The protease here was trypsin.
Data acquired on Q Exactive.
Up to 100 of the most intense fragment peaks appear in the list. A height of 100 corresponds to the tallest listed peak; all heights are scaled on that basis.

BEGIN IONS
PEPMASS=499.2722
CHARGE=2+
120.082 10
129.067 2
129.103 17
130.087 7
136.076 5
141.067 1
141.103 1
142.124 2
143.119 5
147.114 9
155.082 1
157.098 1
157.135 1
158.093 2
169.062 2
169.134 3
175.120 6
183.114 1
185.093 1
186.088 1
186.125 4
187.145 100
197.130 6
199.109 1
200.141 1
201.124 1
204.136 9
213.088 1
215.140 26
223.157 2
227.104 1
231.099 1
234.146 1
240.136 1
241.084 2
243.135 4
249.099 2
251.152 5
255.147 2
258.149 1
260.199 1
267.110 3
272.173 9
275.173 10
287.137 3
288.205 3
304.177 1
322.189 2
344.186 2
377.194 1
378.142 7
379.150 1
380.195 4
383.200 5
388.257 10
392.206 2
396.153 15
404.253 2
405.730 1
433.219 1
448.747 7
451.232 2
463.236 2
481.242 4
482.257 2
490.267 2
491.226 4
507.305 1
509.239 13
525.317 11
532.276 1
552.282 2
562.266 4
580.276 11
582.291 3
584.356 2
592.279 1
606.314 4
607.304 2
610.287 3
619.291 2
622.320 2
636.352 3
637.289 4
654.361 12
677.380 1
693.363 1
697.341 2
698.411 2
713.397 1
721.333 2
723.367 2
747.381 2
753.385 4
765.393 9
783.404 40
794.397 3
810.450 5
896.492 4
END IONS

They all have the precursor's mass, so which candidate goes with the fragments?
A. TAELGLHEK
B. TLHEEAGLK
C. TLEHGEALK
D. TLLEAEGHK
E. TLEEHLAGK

Option E. b and y ions matched in the spectrum: 3 for A, 10 for B, 10 for C, 6 for D and 14 for E.

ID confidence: 99%
Ion assignments:
m/z 129.067: AG internal
m/z 129.103: y(1)-H2O
m/z 130.087: y(1)-NH3
m/z 147.114: y(1)
m/z 186.125: y(2)-H2O
m/z 187.145: a(2)
m/z 197.130: b(2)-H2O
m/z 204.136: y(2)
m/z 215.140: b(2)
m/z 223.157: HL-CO internal
m/z 243.135: LE internal
m/z 249.099: EH-H2O internal
m/z 251.152: HL internal
m/z 258.149: y(3)-NH3
m/z 267.110: EH internal
m/z 275.173: y(3)
m/z 322.189: HLA internal
m/z 344.186: b(3)
m/z 378.142: EEH-H2O internal
m/z 380.195: EHL internal
m/z 383.200: y(7)-H2O++
m/z 388.257: y(4)
m/z 392.206: y(7)++
m/z 396.153: EEH internal
m/z 448.747: y(8)++
m/z 451.232: EHLA internal
m/z 490.267: p-H2O++
m/z 509.239: LEEH internal
m/z 525.317: y(5)
m/z 582.291: a(5)
m/z 592.279: b(5)-H2O
m/z 610.287: b(5)
m/z 636.352: y(6)-H2O
m/z 654.361: y(6)
m/z 723.367: b(6)
m/z 765.393: y(7)-H2O
m/z 783.404: y(7)
m/z 896.492: y(8)